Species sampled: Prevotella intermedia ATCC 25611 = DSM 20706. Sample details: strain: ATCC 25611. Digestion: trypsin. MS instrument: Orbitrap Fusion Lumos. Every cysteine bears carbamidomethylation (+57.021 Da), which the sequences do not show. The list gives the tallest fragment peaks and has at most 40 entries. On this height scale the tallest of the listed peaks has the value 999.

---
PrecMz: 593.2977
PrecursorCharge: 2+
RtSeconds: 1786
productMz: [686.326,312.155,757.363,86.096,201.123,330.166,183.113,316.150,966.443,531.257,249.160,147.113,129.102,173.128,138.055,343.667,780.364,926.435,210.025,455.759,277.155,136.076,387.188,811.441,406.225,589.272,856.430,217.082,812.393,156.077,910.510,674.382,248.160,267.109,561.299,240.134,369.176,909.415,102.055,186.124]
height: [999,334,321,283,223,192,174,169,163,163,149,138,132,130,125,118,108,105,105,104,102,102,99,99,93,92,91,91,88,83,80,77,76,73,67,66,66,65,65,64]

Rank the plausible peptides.
1) LSEVAPGTFQH 99%

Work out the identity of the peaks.
86.096: imm(L/I), 102.055: imm(E), 156.077: y(1)+, 173.128: a(2)+, 183.113: b(2)-H2O+, 201.123: b(2)+, 217.082: int SE, 267.109: y(2)-NH3+, 312.155: b(3)-H2O+, 316.150: int SEV, 330.166: b(3)+, 343.667: y(6)++, 387.188: int SEVA, 531.257: int PGTFQ, 589.272: y(5)+, 686.326: y(6)+, 757.363: y(7)+, 856.430: y(8)+

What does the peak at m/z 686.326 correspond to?
That peak, m/z 686.326, is y(6)+: the last 6 residues (PGTFQH), charge 1+.